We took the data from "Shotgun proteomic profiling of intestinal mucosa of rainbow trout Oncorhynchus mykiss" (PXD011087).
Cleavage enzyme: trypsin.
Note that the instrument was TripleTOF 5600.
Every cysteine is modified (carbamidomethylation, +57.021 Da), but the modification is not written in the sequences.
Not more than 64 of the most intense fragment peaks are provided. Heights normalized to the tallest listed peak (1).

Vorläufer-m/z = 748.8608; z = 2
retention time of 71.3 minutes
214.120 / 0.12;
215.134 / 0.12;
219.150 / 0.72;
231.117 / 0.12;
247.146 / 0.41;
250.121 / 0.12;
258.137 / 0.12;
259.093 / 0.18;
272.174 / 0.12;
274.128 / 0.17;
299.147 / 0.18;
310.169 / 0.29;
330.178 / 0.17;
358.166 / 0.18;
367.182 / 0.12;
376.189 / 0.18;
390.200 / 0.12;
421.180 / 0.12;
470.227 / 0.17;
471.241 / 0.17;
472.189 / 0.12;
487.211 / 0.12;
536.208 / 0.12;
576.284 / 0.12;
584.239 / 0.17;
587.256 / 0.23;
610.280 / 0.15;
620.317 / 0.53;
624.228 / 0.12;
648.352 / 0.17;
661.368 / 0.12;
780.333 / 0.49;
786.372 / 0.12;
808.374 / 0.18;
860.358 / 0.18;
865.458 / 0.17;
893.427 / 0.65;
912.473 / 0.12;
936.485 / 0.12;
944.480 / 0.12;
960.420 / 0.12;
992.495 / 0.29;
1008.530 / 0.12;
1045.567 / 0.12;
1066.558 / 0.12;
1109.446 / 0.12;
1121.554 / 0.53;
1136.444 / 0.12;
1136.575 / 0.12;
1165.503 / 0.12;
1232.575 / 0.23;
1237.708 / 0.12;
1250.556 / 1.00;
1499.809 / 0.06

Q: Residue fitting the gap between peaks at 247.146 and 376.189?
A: Measured gap 129.043 versus residue mass 129.043: a match to glutamate (E).

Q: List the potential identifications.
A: FVEEVICFYYK - near certain

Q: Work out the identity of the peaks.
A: a2 at 219.150 | b2 at 247.146 | int EE at 259.093 | b3 at 376.189 | b4-H2O at 487.211 | y4 at 620.317 | y5 at 780.333 | y6 at 893.427 | y7 at 992.495 | y8 at 1121.554 | y9-H2O at 1232.575 | y9 at 1250.556

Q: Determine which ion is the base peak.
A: The signal at m/z 1250.556 is annotated y9: the last 9 residues (EEVICFYYK), charge 1+.